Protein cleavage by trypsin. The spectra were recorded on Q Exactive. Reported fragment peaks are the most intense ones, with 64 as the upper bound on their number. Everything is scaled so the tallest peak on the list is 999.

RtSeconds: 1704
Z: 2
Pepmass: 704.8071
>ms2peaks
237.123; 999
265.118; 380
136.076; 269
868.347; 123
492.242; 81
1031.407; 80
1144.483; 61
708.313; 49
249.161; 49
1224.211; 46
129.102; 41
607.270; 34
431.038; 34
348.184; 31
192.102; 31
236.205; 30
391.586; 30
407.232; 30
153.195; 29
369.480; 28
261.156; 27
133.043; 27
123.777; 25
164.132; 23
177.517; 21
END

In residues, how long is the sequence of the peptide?
12 residues in total.

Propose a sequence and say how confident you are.
TYLYC[+57.0215]TDGSSNK
Probability: 0.99
Next best: none

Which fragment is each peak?
237.123 a2; 265.118 b2; 136.076 imm Y; 868.347 y8; 492.242 y5; 1031.407 y9; 1144.483 y10; 708.313 y7; 129.102 y1-H2O; 607.270 y6; 348.184 y3; 261.156 y2; 133.043 imm C(cam)